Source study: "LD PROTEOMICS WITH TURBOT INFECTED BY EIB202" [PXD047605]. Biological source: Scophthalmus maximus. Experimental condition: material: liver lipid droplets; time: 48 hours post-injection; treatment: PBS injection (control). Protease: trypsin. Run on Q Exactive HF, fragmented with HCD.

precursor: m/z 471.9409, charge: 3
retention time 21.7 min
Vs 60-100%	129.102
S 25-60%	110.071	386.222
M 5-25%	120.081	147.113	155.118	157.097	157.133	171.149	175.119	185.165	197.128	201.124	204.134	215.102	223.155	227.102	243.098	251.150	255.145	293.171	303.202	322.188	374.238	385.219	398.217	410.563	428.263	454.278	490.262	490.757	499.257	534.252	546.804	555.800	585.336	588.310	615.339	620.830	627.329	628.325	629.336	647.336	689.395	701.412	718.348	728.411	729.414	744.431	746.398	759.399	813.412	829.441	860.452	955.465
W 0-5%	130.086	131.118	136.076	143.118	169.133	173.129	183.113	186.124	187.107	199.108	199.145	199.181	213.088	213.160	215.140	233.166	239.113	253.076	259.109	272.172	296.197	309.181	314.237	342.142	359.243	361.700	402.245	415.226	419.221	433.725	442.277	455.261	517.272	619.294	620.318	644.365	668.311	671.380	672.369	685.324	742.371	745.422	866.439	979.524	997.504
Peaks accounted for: imm(H) = 110.071 | a_2 = 157.133 | y_1 = 175.119 | y_5 2+ = 293.171 | b_3 = 322.188 | y_3 = 359.243 | y_6 2+ = 361.700 | y_11 3+ = 410.563 | y_8 2+ = 433.725 | y_9 2+ = 490.262 | y_10 2+ = 546.804 | y_5 = 585.336 | y_11 2+ = 615.339 | y_8 = 866.439 | y_9 = 979.524
Plausible peptides:
1. ALHLLGSHPEALR (0.90)
PTMs: none; Theoretical neutral mass: 1412.7888 Da; Matched intensity: 19%; Cleavages seen: 8 of 12; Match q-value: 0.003; Observed mass: 1412.801 Da; Cleavage: one end was not made by the enzyme; Order taken from the database: A1-L2, G6-S7, P9-E10, A11-L12